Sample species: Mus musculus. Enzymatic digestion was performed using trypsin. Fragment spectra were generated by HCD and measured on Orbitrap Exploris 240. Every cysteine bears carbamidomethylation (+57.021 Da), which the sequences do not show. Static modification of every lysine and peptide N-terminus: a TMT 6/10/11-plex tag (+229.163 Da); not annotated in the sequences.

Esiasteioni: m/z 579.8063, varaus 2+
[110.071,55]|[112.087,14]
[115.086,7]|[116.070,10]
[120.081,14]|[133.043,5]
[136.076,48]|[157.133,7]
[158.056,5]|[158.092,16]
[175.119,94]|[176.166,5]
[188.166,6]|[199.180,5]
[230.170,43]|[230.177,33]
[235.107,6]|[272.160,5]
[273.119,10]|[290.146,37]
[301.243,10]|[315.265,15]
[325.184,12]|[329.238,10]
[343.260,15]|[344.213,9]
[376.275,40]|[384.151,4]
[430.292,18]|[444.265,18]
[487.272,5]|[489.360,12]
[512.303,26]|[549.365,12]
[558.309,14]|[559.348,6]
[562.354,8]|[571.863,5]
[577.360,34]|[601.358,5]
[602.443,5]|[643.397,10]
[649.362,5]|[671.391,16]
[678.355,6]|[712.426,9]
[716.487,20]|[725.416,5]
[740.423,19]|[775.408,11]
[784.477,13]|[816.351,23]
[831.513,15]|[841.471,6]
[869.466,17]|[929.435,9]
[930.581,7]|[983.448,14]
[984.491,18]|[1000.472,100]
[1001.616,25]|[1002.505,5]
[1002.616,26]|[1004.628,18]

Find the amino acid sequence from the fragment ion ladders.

The precursor at m/z 579.8063 with charge 2+ has a neutral mass of 1157.598 Da.

Reading the y ions from the C-terminus, with water plus a proton (19.018) as the start:
y1 175.119: +156.101 = R
y2 290.146: +115.027 = D
y ion 816.351: +526.205 = unidentified residues
Last y ion to MH+: 342.25 = L/I with the terminal +229.16

Starting from a proton (1.007), the b series reads from the N-terminus:
b1 343.260: +342.253 = L/I with the terminal +229.16
b2 430.292: +87.032 = S
b3 577.360: +147.068 = F
b4 740.423: +163.063 = Y
b5 869.466: +129.043 = E
b6 984.491: +115.025 = D
Gap between the last b ion and the whole peptide (MH+, less water): 156.10 = R

The peptide comes out as ISFYEDR, calculated mass 1157.592 Da. The steps do not tell L from I, so the letters chosen there are not shown by the ladders.

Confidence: strong
Matched peaks:
mz,ion
112.087,imm R-17
120.081,imm F
136.076,imm Y
158.092,y1-17
175.119,y1
230.170,cleaved tag
273.119,y2-17
290.146,y2
315.265,a1
343.260,b1
430.292,b2
549.365,a3
559.348,b3-18
577.360,b3
712.426,a4
740.423,b4
816.351,y6
841.471,a5
869.466,b5
984.491,b6